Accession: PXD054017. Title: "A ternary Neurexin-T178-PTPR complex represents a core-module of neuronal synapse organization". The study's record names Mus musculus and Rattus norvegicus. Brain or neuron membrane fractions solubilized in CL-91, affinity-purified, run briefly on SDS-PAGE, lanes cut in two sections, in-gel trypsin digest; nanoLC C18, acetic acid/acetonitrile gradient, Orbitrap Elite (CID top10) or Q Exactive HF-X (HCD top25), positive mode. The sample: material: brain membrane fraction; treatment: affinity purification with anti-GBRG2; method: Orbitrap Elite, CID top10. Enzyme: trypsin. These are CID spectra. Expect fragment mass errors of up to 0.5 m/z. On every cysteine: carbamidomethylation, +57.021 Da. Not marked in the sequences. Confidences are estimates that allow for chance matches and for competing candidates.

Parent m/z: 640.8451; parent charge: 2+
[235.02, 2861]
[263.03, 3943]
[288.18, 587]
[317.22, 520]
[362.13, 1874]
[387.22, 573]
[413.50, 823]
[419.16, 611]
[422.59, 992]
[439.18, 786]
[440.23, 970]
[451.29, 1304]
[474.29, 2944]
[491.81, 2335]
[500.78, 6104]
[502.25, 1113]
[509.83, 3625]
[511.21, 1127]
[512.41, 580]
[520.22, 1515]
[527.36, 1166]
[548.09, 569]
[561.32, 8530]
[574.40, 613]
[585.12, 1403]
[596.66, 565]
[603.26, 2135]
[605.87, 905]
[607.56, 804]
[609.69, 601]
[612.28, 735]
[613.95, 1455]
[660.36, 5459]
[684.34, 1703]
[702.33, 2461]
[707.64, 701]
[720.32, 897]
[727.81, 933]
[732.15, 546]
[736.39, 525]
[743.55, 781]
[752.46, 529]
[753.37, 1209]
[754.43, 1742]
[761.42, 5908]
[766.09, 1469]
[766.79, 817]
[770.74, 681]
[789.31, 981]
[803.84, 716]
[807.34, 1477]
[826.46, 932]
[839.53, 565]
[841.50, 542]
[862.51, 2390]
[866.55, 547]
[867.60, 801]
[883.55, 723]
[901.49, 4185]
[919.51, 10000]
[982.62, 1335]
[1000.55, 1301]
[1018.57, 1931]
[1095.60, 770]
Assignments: y9+ (919.51), y5+ (561.32), y10-H2O++ (500.78), y7+ (761.42), y6+ (660.36), b2+ (263.03), y10++ (509.83), y4+ (474.29), a2+ (235.02), b7-H2O+ (702.33), y8+ (862.51), b6-H2O+ (603.26), y10+ (1018.57), b3+ (362.13), b5+ (520.22), b8+ (807.34), y10-H2O+ (1000.55), b5-H2O+ (502.25), b8-H2O+ (789.31), b7+ (720.32), y7-H2O+ (743.55), y11-H2O++ (574.40), b4+ (419.16), y2+ (288.18), y3+ (387.22)
Possible peptides:
1. DFVGTTVSSVLR (0.99)
PTMs: none | Molecular formula: C56H93N15O19 | Theoretical neutral mass: 1279.6772 Da | Precursor mass error: -1.2 ppm | Explained intensity: 64% | Source protein: LHFPL tetraspan subfamily member 4 protein (Lhfpl4, Q5U4E0) | Residues: 215-226 | Precursor neutral mass: 1279.676 Da